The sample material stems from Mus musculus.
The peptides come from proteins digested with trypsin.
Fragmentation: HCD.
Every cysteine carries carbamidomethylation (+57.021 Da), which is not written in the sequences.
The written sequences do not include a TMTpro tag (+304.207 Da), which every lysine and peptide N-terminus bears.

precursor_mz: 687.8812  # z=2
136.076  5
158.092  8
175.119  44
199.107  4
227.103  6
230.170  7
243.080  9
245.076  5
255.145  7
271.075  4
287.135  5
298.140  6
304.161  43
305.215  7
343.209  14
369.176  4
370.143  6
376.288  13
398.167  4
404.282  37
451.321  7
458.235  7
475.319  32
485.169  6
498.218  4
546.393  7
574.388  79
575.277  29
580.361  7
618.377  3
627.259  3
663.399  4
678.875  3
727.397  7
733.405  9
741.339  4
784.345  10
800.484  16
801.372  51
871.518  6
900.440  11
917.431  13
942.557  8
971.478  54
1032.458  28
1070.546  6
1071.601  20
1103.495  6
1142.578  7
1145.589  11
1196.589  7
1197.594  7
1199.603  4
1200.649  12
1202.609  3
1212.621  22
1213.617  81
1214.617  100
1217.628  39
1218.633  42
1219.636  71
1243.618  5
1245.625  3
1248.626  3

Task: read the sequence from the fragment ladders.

The precursor, m/z 687.8812 with charge state 2+, has neutral mass 1373.748 Da.

y series, C-terminal end first, starting from the mass of water plus a proton (19.018):
y1 175.119: +156.101 = R
y2 304.161: +129.042 = E
y? 575.277: +271.116 = maybe D + R; order not shown
y? 801.372: +226.095 = maybe E + P; order not shown
y? 900.440: +99.068 = V
y? 971.478: +71.038 = A
Interval from the last y ion to the full peptide (MH+): 403.28 = V with the terminal +304.21

Here is the b series, read from the N-terminus and starting from a proton (1.007):
b1 404.282: +403.275 = V with the terminal +304.21
b2 475.319: +71.037 = A
b3 574.388: +99.069 = V
b5 800.484: +226.096 = maybe E + P; order not shown
b6 871.518: +71.034 = A
b7 942.557: +71.039 = A
b8 1071.601: +129.044 = E
b9 1200.649: +129.048 = E
Whole peptide (MH+, less water) minus the last b ion: 156.10 = R

Combined: VAV(226.096 Da)AAEER. These steps give only the mass of each gap.

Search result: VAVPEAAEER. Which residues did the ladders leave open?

226.096 = PE (calculated 226.095)
Total: 1373.748 Da calculated, 1373.748 Da from the precursor.

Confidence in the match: confident
Ions assigned:
175.119: y1
304.161: y2
575.277: y5
801.372: y7
900.440: y8
971.478: y9
404.282: b1
475.319: b2
574.388: b3
800.484: b5
871.518: b6
942.557: b7
1071.601: b8
1200.649: b9
158.092: y1-NH3
287.135: y2-NH3
784.345: y7-NH3
376.288: a1
546.393: a3
678.875: prec-H2O(2+)
199.107: internal PE-CO
227.103: internal PE
298.140: internal PEA
369.176: internal PEAA
498.218: internal PEAAE
627.259: internal PEAAEE
305.215: whole tag